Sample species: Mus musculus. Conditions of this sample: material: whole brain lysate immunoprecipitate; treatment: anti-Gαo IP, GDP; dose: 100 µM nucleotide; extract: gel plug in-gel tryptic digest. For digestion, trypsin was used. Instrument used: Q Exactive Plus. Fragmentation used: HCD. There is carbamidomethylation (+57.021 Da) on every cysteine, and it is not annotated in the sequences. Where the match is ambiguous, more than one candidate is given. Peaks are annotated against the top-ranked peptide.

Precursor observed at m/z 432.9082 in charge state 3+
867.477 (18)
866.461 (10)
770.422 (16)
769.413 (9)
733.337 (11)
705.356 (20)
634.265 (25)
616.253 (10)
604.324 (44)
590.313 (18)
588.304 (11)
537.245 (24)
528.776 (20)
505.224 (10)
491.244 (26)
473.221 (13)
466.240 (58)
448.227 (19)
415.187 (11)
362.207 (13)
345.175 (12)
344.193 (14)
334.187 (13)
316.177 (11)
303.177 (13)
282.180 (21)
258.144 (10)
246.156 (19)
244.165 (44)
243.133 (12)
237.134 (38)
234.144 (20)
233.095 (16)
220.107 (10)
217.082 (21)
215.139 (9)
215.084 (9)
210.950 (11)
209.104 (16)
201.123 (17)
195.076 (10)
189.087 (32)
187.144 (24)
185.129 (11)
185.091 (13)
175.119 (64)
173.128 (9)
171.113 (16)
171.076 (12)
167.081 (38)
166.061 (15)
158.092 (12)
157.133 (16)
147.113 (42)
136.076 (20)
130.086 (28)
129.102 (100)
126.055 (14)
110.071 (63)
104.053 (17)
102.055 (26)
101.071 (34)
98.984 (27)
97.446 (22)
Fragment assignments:
  147.113 y1 +K
  244.165 y2 +P
  604.324 y5 +MTQ
  705.356 y6 +T
  129.102 y1-H2O
  130.086 y1-NH3
  101.071 Imm-Q
  104.053 Imm-M
  110.071 Imm-H
Candidate: KVHQVTMTQPK - highly likely
Molecular formula: C56H97N17O16S | Intensity explained: 28% | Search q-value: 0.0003 | From protein: CAP-Gly domain-containing linker protein 3 (Clip3, B9EHT4) | Protein positions: 500-510 | Species: Mus musculus | Observed mass: 1295.703 Da | Order not shown by the fragments: K1-V5, M7-Q9